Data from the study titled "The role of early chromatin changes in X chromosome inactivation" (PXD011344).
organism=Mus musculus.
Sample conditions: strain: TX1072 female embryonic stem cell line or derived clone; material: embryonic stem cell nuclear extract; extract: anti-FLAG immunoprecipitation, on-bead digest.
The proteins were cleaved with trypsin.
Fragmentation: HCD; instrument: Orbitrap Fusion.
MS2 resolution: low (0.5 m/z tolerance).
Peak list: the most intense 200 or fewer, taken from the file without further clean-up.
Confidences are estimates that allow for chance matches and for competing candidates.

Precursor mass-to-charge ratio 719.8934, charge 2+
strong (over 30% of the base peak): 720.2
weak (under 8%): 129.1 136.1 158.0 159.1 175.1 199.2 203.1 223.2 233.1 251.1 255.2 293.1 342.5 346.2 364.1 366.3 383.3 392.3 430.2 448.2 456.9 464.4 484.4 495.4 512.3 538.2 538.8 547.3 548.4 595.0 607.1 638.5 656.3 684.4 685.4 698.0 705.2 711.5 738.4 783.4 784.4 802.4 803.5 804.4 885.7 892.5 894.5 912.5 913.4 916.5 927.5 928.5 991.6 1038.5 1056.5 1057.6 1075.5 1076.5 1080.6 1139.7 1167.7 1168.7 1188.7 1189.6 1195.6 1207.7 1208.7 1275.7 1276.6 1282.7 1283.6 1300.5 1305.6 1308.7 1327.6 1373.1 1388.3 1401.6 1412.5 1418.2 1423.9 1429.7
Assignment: LLREPPTSWSPR
ID confidence: 99%
Mods: none
Formula: C65H103N19O18
Monoisotopic mass: 1437.7728 Da
Bonds covered: 7 of 11
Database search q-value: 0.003
Species: Mus musculus
Neutral mass: 1437.772 Da
Annotated peaks: 927.5 = y8, 175.1 = y1, 255.2 = y2-17, 383.3 = b3, 512.3 = b4, 928.5 = y8 M+1, 1056.5 = y9, 1167.7 = b10, 894.5 = b8, 464.4 = y8^2+, 607.1 = y10^2+, 1057.6 = y9 M+1, 199.2 = a2, 484.4 = a4, 495.4 = b4-17, 366.3 = b3-17, 158.0 = y1-17, 1195.6 = y10-17, 1080.6 = b9, 1038.5 = y9-18